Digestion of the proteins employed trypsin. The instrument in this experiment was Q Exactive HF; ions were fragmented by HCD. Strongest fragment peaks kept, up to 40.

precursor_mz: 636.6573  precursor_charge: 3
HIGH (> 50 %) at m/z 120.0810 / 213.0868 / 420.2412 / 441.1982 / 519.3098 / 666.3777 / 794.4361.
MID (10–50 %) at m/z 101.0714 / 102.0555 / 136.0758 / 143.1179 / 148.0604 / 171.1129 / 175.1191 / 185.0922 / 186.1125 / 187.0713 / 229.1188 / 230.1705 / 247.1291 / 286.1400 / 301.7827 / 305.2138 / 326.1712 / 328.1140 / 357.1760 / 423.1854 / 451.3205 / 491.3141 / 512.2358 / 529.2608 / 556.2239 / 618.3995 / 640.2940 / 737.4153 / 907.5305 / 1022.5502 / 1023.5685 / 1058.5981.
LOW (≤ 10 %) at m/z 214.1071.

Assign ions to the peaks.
[(148.0604, "y1 +E"), (247.1291, "y2 +V"), (420.2412, "b1 +[+304.2071]-D"), (519.3098, "b2 +V"), (666.3777, "b3 +F"), (737.4153, "b4 +A"), (794.4361, "b5 +G"), (1022.5502, "b7 +ID"), (229.1188, "y2-18"), (357.1760, "y3-18"), (491.3141, "a2"), (143.1179, "internal GI-28"), (171.1129, "internal GI"), (185.0922, "internal DP-28"), (187.0713, "internal DA"), (213.0868, "internal DP"), (286.1400, "internal GID"), (326.1712, "internal IDP"), (328.1140, "internal DPD"), (441.1982, "internal IDPD"), (512.2358, "internal PDLDA"), (640.2940, "internal PDLDAQ"), (101.0714, "Imm-Q"), (102.0555, "Imm-E"), (120.0810, "Imm-F"), (305.2138, "intact tag")]

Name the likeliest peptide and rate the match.
[+304.2071]-DVFAGIDPDLDAQVE
Estimated probability: 0.99

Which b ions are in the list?
b1, b2, b3, b4, b5 and b7.